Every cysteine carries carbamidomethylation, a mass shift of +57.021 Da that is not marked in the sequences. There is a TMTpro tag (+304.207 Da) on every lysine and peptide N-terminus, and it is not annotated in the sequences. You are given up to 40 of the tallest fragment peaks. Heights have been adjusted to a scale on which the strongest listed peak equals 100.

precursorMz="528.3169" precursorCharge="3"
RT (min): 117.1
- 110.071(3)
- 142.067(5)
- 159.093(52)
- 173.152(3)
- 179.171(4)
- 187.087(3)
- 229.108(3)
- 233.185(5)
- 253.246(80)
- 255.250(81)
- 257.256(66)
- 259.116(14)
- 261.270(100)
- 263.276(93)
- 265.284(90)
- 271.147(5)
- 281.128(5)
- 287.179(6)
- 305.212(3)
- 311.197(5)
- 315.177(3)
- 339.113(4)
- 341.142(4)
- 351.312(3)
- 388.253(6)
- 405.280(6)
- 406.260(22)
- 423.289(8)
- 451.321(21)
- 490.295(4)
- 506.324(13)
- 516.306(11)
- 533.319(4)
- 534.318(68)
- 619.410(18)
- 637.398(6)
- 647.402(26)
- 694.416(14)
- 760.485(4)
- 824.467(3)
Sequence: TQILEGWK [99%]
Chemical formula: C61[13C]14H121N13[15N]4O19; Share of listed intensity explained: 30%; Organism: Cricetulus griseus; Neutral mass: 1581.929 Da; Residues the ladder does not order: none
Fragment assignments: y1 451.321, y2 637.398, y3 694.416, b1 406.260, b2 534.318, b3 647.402, b4 760.485, b2-H2O 516.306, a2 506.324, a3 619.410, imm(W) 159.093, intact tag 305.212

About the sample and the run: The biological source of the sample is Cricetulus griseus. Conditions of this sample: run type: fraction series; strain: CHO-K1 GS; material: cells; extract: tryptic peptides, high pH reversed-phase fraction; fraction: fraction 4. The peptides result from digestion with trypsin. Instrument = timsTOF Pro.